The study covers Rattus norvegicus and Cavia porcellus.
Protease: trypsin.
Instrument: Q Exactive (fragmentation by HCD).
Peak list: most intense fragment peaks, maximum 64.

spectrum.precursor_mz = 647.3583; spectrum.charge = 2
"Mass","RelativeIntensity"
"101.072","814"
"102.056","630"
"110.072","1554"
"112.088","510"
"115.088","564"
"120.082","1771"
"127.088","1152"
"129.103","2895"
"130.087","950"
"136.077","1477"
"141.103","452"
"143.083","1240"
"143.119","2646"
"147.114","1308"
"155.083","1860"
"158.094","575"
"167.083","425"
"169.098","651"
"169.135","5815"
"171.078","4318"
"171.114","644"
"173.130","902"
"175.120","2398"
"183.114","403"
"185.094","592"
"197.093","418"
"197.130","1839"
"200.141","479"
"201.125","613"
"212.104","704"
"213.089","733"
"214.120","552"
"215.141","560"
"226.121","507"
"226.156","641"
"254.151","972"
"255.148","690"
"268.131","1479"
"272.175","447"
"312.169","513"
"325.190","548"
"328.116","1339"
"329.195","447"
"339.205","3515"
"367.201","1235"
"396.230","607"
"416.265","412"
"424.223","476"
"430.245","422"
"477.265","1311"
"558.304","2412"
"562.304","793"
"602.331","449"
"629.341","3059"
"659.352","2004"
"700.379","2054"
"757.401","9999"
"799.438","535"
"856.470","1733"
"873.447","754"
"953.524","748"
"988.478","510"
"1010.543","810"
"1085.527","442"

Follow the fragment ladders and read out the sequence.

The precursor is at m/z 647.3583, its charge is 2+, and its neutral mass is 1292.702 Da.

The y ladder begins at 19.018 (water plus a proton) and is read from the C-terminus:
y1 175.120: +156.102 = R
y2 272.175: +97.055 = P
y3 329.195: +57.020 = G
y4 430.245: +101.050 = T
y? 558.304: +128.059 = a gap that fits Q, or A + G (order open)
y? 629.341: +71.037 = A
y? 700.379: +71.038 = A
y? 757.401: +57.022 = G
y? 856.470: +99.069 = V
y? 953.524: +97.054 = P
y? 1010.543: +57.019 = G
How far from the last y ion to MH+? 283.17 = a gap, not read here

Result: [gap 283.17]GPVGAA[gap 128.059]TGPR, incomplete where a mass is shown.

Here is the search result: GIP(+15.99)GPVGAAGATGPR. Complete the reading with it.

283.17 = GIP(+15.99) (calculated 283.153)
128.059 = GA (calculated 128.059)
The peptide's calculated mass is 1292.684 Da.

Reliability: 90%
Explained peaks:
112.088  immonium R-NH3
143.119  a2
158.094  y1-NH3
171.114  b2
175.120  y1
254.151  int. GPV
255.148  y2-NH3
268.131  int. P(+15.99)GP
272.175  y2
312.169  y3-NH3
325.190  int. PVGA
329.195  y3
367.201  int. P(+15.99)GPV
396.230  int. PVGAA
424.223  int. P(+15.99)GPVG
430.245  y4
477.265  y11²⁺
558.304  y6
562.304  y13²⁺
629.341  y7
700.379  y8
757.401  y9
856.470  y10
953.524  y11
1010.543  y12